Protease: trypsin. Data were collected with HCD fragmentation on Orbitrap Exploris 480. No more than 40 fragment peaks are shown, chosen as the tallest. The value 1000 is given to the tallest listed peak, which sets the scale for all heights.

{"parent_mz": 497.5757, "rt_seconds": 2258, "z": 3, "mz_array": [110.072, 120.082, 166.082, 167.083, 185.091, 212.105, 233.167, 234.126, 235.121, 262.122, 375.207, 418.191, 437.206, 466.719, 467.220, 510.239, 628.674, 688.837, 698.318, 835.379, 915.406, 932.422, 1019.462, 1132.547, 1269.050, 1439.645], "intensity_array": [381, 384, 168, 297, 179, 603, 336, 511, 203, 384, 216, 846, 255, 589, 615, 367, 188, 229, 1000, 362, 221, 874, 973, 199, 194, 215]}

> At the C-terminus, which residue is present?
Residue: arginine (R).

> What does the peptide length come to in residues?
Number of residues: 12.

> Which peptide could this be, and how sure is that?
#1 PNFISPHNFMMR: 98%

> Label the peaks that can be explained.
ion	m/z
y3	437.21
y5	698.32
y6	835.38
y6^2+	418.19
y7	932.42
y7^2+	466.72
y8	1019.46
y8^2+	510.24
y9	1132.55
b2	212.11
y7-NH3	915.41
internal-NF-CO	234.13
internal-PH	235.12
internal-NF	262.12
internal-NFI	375.21
immonium H	110.07
immonium F	120.08
y7^2+ isotope	467.22